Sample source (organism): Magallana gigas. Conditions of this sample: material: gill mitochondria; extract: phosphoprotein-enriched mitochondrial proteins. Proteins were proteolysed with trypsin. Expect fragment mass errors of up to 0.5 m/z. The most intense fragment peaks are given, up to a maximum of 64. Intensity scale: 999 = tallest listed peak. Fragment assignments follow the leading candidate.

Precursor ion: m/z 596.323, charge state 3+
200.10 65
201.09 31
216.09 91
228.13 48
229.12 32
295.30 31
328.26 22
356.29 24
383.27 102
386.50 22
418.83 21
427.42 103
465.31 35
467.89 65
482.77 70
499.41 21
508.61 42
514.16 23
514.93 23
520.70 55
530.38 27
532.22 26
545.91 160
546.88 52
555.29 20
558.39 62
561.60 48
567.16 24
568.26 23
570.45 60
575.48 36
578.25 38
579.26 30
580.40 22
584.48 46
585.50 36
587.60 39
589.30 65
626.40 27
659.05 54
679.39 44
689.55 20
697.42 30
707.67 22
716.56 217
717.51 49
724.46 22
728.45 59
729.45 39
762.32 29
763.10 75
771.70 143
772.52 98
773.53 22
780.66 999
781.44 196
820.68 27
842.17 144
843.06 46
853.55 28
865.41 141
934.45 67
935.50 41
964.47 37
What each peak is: 589.30 (y5); 934.45 (y8 +PTF); 545.91 (y9++ +R); 659.05 (y11++ +LL); 716.56 (y12++ +D); 780.66 (y13++ +Q); 228.13 (b2 +NI); 356.29 (b3 +Q); 697.42 (b6 +DLL); 853.55 (b7 +R); 427.42 (b7++); 771.70 (y13-H2O++); 679.39 (b6-H2O); 200.10 (a2); 328.26 (a3); 935.50 (y8 13C)
Shortlist: {"NIQDLLRPTFPGM[+15.9949]LR": "fairly confident"}
Modified residues: oxidation on M13 | Formula: C79H131N23O22S | Intensity explained: 48% | Cleavages seen: 6 of 14 | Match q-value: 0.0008 | Measured neutral mass: 1785.947 Da